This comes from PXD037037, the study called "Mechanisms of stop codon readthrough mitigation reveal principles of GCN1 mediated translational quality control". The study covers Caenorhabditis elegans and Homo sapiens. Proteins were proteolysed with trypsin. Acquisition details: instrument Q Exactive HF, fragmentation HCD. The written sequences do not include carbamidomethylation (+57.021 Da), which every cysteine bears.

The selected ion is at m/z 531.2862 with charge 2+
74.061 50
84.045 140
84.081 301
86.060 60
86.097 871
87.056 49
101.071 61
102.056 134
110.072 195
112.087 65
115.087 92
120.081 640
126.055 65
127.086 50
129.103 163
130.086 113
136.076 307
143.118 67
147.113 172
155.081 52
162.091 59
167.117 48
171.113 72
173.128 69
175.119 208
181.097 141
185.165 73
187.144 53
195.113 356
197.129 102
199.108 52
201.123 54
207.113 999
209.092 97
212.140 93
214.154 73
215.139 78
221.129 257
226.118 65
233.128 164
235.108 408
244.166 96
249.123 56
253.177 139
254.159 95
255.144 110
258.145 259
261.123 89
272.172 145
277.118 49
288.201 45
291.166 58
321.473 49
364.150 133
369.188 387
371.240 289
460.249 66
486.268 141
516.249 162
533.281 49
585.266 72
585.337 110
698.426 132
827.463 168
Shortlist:
* SFELVDVPR | confident, 99%
Elemental formula: C48H76N12O15
Theoretical neutral mass: 1060.5553 Da
Intensity explained: 50%
Bond coverage: 7 of 8
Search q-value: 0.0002
Source protein: Nuclear pore protein (npp-13, Q9BKT9)
Organism: Caenorhabditis elegans
Residues the ladder does not order: S1-F2
Peak labels: 84.045 -> imm(E-H2O) | 86.097 -> imm(L/I) | 102.056 -> imm(E) | 112.087 -> imm(R-NH3) | 120.081 -> imm(F) | 175.119 -> y1 | 197.129 -> VP internal | 207.113 -> a2 | 235.108 -> b2 | 249.123 -> FE-CO internal | 254.159 -> y2-H2O | 255.144 -> y2-NH3 | 272.172 -> y2 | 277.118 -> FE internal | 364.150 -> b3 | 371.240 -> y3 | 486.268 -> y4 | 585.337 -> y5 | 698.426 -> y6 | 827.463 -> y7